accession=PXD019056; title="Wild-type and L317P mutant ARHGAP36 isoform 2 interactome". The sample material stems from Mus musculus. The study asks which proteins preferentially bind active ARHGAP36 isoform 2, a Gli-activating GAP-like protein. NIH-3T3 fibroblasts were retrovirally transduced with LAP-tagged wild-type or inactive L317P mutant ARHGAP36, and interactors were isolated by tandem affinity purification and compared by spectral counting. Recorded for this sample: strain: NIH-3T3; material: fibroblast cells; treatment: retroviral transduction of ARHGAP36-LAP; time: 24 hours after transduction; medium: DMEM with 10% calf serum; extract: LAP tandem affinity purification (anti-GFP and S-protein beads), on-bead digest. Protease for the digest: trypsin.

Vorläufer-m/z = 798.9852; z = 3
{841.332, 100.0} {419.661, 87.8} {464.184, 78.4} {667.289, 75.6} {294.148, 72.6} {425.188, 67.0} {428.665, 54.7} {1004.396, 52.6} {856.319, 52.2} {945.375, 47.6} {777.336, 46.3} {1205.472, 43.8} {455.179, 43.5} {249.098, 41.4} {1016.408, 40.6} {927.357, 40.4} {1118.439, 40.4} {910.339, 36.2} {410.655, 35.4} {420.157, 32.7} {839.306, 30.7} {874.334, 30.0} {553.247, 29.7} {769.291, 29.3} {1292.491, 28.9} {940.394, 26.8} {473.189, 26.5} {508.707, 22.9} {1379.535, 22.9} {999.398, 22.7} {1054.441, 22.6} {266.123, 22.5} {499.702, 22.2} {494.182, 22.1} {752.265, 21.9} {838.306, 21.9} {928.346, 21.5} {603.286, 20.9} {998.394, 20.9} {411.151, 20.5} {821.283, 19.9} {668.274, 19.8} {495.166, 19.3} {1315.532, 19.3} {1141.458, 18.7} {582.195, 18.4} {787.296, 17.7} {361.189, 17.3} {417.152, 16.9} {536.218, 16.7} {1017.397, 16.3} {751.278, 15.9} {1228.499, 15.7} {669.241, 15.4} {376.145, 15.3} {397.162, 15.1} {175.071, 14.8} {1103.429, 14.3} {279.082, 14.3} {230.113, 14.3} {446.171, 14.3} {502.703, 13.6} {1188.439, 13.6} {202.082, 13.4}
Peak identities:
m/z 175.071: internal-SS
m/z 202.082: internal-SN
m/z 230.113: internal-SAA
m/z 249.098: b2-17
m/z 266.123: b2
m/z 279.082: internal-MM[Oxidation]
m/z 294.148: y2
m/z 361.189: y3-64
m/z 376.145: internal-SSSN
m/z 397.162: b3
m/z 417.152: internal-C[Propionamide]NQ
m/z 425.188: y3
m/z 428.665: b8-18(2+)
m/z 464.184: b9-18(2+)
m/z 473.189: b9(2+)
m/z 494.182: b4-18
m/z 495.166: b4-17
m/z 499.702: b10-18(2+)
m/z 502.703: y7(2+)
m/z 508.707: b10(2+)
m/z 536.218: y4-17
m/z 553.247: y4
m/z 582.195: b5-17
m/z 603.286: y5-64
m/z 667.289: y5
m/z 769.291: b7-18
m/z 777.336: y6-64
m/z 787.296: b7
m/z 841.332: y6
m/z 856.319: b8-18
m/z 874.334: b8
m/z 927.357: b9-18
m/z 928.346: b9-17
m/z 940.394: y7-64
m/z 945.375: b9
m/z 998.394: b10-18
m/z 999.398: b10-18 13C
m/z 1004.396: y7
m/z 1016.408: b10
m/z 1054.441: y8-64
m/z 1103.429: b11
m/z 1118.439: y8
m/z 1188.439: y9-17
m/z 1205.472: y9
m/z 1228.499: y10-64
m/z 1292.491: y10
m/z 1315.532: y11-64
m/z 1379.535: y11
Match: QHMDSSTSAASSSNYC[Propionamide]NQMM[Oxidation]K
How sure: 95%
Next best: none
PTMs: propionamide on C16 and oxidation on M20; Monoisotopic mass: 2393.9345 Da; Mass error: -0.3 ppm; Explained intensity: 77%; Cleavages seen: 15 of 20; Observed mass: 2393.934 Da; Residues the ladder does not order: Q1-H2, D4-T7, M20-K21